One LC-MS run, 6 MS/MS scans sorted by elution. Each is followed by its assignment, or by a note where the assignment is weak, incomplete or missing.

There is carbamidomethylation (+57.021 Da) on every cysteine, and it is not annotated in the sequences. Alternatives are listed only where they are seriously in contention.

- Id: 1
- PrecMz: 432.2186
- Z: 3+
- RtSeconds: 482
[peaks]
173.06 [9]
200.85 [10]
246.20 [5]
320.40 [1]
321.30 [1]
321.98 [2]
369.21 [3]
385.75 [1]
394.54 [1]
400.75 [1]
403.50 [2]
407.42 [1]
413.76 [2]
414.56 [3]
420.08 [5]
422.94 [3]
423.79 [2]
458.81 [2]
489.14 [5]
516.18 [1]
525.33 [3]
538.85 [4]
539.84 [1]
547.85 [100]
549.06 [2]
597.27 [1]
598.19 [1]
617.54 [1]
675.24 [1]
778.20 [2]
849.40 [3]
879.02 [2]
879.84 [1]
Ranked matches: none found
Precursor neutral mass: 1293.634 Da

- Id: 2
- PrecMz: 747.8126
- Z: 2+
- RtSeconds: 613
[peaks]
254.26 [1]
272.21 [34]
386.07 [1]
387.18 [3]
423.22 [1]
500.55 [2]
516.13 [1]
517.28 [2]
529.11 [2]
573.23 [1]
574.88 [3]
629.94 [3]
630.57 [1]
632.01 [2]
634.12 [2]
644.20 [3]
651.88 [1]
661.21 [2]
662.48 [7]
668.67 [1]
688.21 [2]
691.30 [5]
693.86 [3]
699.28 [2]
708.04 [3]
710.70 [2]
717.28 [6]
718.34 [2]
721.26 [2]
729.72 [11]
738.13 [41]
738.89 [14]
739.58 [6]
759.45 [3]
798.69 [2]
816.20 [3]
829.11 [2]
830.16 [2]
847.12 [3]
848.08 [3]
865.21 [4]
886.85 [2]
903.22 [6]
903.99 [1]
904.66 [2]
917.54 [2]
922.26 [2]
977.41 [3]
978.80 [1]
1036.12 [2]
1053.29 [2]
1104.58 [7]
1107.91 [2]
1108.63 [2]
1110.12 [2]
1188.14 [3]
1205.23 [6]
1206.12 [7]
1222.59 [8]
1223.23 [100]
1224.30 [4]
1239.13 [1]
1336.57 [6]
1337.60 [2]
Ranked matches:
1) LGGM[+31.9898]SNSGEGGEDPR, probability 90%
Molecular formula: C56H91N19O27S
Mass error: +3.6 ppm
Precursor neutral mass: 1493.611 Da
Matched peaks:
  272.21 y2
  387.18 y3
  516.13 y4
  634.12 y12++
  691.30 y14++
  816.20 y8
  847.12 b9-H2O
  848.08 b9-NH3
  865.21 b9
  903.22 y9
  922.26 b10
  1205.23 b13-H2O
  1223.23 b13
  1224.30 b13 13C

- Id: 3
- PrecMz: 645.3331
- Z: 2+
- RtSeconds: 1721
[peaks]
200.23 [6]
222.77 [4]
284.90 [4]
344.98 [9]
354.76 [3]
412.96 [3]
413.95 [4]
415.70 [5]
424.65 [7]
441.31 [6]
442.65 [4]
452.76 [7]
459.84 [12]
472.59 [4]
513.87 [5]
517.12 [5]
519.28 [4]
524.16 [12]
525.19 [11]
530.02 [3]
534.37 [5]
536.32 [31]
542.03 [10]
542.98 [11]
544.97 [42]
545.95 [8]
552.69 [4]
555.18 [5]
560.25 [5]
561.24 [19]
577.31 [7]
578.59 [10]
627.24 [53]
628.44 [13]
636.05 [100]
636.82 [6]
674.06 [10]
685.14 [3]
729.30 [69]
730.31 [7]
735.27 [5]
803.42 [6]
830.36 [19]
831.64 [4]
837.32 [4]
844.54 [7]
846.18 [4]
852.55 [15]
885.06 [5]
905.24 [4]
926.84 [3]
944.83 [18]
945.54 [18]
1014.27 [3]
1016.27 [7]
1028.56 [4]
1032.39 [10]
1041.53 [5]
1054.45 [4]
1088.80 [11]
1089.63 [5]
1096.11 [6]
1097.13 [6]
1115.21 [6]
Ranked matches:
1) SLGSN[+0.9840]TPINMVR, probability 98%
Molecular formula: C53H92N16O19S
Mass error: +5.5 ppm
Precursor neutral mass: 1288.652 Da
Matched peaks:
  344.98 b4
  415.70 y7++
  459.84 b5
  519.28 y4
  536.32 y10-H2O++
  542.98 b6-H2O
  544.97 y10++
  561.24 b6
  636.05 parent-H2O++
  729.30 y6
  730.31 y6 13C
  830.36 y7
  945.54 y8
  1016.27 b10
  1032.39 y9

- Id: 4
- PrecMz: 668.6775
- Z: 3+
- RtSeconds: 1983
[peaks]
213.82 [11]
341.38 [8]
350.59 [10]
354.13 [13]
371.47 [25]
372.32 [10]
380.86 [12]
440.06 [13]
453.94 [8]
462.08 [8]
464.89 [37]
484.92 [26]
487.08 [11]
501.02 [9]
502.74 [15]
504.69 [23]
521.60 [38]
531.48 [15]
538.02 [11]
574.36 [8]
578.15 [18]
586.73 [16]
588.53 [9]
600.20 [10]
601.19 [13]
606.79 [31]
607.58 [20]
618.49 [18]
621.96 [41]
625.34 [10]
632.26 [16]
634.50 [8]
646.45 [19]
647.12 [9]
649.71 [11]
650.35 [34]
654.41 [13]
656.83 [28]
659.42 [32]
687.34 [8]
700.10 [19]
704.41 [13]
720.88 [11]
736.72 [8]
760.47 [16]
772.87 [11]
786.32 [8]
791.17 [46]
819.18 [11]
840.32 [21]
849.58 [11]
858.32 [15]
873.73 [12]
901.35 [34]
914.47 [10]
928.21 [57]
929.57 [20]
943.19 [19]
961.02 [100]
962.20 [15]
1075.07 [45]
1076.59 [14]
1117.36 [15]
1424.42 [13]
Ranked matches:
1) AIYQSDLGINPANDGSVIR at M+1, probability 90%
Molecular formula: C86H139N25O30
Precursor neutral mass: 2003.011 Da (M+1 peak)
Matched peaks:
  464.89 y9++
  521.60 y10++
  538.02 b10++
  578.15 y11++
  586.73 b11++
  606.79 y12++
  621.96 b12++
  720.88 y14++
  736.72 b14++
  791.17 b7
  858.32 b17++
  928.21 y9

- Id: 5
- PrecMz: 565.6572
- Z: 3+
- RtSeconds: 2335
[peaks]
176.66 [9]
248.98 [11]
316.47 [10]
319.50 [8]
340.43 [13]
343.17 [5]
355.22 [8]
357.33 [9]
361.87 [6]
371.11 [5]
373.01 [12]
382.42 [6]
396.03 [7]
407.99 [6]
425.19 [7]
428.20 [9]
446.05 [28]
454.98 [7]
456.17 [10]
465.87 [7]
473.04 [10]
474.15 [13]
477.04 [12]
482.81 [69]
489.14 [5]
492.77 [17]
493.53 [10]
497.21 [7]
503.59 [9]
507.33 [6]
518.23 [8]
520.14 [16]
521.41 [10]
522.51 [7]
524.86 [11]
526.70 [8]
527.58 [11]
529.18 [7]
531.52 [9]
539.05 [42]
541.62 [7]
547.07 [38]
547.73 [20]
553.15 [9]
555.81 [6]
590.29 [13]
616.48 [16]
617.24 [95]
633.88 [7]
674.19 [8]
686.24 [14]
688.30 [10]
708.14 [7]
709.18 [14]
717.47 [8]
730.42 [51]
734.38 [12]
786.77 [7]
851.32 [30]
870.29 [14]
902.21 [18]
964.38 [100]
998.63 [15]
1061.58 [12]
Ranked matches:
1) LLDLNAPNIIVQNEK at M+1, probability 99%
Molecular formula: C75H128N20O24
Precursor neutral mass: 1693.950 Da (M+1 peak)
Matched peaks:
  373.01 y3-NH3
  482.81 b9++
  518.23 y4
  527.58 y9++
  539.05 b10++
  617.24 y5
  730.42 y6
  734.38 y13++
  851.32 b8
  964.38 b9

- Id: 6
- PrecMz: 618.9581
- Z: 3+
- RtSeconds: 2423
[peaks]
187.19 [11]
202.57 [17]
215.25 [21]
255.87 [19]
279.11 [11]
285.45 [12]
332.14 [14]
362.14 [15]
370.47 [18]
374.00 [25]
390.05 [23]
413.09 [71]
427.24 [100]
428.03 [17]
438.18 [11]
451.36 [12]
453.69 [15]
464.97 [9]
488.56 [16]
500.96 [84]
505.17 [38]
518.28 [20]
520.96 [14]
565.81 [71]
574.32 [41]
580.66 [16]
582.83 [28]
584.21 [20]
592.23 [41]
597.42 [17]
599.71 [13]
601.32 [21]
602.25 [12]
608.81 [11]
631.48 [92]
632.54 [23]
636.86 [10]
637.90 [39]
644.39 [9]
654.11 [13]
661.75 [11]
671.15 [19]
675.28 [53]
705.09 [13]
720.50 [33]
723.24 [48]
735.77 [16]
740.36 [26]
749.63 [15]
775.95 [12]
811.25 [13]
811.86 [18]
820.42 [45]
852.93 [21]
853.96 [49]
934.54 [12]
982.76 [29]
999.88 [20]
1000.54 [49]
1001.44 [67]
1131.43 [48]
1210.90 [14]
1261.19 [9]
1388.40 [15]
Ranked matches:
1) TLGQENPIFMMSDSGAR at M+1, probability 99%
Molecular formula: C77H124N22O27S2
Precursor neutral mass: 1853.852 Da (M+1 peak)
Matched peaks:
  187.19 a2
  215.25 b2
  362.14 y7++
  390.05 y4
  427.24 b8++
  500.96 b9++
  505.17 y5
  592.23 y6
  597.42 y11-H2O++
  631.48 b11++
  675.28 b12++
  723.24 y7
  740.36 b7
  820.42 y15++
  1000.54 b9
  1001.44 y9
  1131.43 b10

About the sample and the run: Taxonomy: Trichococcus patagoniensis. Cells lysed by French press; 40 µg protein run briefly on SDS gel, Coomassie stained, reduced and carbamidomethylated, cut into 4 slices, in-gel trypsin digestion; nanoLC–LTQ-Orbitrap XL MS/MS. Experimental condition: strain: DSM 18806T; material: cells; treatment: growth at 30 °C; extract: French press lysate, in-gel tryptic digest; fraction: gel slice d. The protein sample was treated with trypsin for digestion. Fragmentation was carried out by CID. Fragment m/z values are accurate only to about 0.5.